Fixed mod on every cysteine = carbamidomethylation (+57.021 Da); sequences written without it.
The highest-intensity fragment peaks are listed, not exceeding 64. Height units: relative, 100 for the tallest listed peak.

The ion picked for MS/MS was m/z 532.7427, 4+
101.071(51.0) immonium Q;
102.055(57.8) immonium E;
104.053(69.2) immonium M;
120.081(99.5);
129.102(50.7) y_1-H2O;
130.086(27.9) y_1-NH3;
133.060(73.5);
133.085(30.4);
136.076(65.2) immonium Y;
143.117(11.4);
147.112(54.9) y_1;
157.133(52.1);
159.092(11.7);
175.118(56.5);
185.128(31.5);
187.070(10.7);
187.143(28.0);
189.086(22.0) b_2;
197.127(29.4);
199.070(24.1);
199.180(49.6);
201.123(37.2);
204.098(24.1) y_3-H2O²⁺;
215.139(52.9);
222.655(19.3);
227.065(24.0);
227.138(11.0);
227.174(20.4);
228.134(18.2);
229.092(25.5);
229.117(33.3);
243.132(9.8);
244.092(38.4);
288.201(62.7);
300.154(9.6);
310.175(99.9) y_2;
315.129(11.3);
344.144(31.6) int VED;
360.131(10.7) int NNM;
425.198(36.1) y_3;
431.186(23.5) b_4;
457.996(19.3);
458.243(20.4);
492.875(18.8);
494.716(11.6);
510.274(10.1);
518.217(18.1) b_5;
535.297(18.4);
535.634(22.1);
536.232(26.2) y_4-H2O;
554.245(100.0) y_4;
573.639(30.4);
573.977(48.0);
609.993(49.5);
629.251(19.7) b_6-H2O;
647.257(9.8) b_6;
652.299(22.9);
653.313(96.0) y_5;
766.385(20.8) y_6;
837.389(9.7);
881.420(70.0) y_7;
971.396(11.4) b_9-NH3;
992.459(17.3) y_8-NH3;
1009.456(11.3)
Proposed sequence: TSQNSELNNMQDLVEDYK [99%]
Modifications: none | Formula: C87H138N24O36S | Intensity explained: 46% | Bonds covered: 11 of 17 | Source protein: Keratin, type II cytoskeletal 2 epidermal (KRT2, P35908) | Residues: 248-265 | Protein's organism: Homo sapiens | Order not fixed by the main ion series: T1-S2, Q3-N4, L7-Q11

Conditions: This sample is of Homo sapiens origin. Cleaved with trypsin. Fragmented by HCD.